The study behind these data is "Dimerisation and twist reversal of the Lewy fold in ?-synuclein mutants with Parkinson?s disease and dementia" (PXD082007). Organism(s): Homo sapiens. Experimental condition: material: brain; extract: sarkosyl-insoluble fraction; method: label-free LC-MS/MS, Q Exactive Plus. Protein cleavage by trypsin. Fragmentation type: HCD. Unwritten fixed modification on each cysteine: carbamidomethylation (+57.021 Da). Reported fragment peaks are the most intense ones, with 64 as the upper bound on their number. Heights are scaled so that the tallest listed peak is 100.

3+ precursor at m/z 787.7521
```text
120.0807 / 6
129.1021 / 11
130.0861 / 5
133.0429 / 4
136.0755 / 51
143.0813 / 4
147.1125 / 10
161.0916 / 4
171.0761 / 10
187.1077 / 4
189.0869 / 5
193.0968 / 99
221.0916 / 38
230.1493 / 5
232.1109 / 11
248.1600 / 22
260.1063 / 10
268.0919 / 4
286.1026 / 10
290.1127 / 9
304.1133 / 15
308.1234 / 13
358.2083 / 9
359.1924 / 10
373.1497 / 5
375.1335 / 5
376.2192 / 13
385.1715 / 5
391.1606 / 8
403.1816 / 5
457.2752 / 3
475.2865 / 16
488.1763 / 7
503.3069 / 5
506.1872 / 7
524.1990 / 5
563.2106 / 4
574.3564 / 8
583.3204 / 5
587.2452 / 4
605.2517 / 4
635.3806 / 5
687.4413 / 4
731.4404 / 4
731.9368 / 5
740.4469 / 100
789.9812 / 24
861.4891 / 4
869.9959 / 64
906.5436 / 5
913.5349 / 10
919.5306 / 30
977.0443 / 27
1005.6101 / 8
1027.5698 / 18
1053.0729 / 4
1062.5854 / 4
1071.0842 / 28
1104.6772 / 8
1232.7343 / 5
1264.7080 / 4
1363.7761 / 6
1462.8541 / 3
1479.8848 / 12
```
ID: GYSTDVCVPISRLPEIVVQTK, probability 0.99
PTMs: only the fixed ones | Chemical formula: C104H173N27O33S | Matched intensity: 89% | Cleavages seen: 15 of 20 | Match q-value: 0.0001 | Protein match: Probable D-lactate dehydrogenase, mitochondrial (LDHD, Q86WU2) | Protein positions: 386-406 | Organism: Homo sapiens | Order not shown by the fragments: G1-Y2, P9-I10, S11-L13, P14-E15
Peak labels:
129.1021  y1-H2O
130.0861  y1-NH3
133.0429  imm. C(cam)
136.0755  imm. Y
147.1125  y1
161.0916  int. ST-CO
171.0761  int. ST-H2O
189.0869  int. ST
193.0968  a2
221.0916  b2
230.1493  y2-H2O
232.1109  int. VC-CO
248.1600  y2
260.1063  int. VC
286.1026  int. STD-H2O
290.1127  b3-H2O
304.1133  int. STD
308.1234  b3
358.2083  y3-H2O
359.1924  y3-NH3
375.1335  int. DVC
376.2192  y3
391.1606  b4-H2O
403.1816  int. STDV
457.2752  y8^2+
475.2865  y4
506.1872  b5-H2O
524.1990  b5
574.3564  y5
605.2517  b6-H2O
635.3806  y11^2+
687.4413  y6
731.4404  y13-H2O^2+
731.9368  y13-NH3^2+
740.4469  y13^2+
789.9812  y14^2+
861.4891  y15-NH3^2+
869.9959  y15^2+
913.5349  y8
919.5306  y16^2+
977.0443  y17^2+
1027.5698  y18^2+
1071.0842  y19^2+
1462.8541  y13-NH3
1479.8848  y13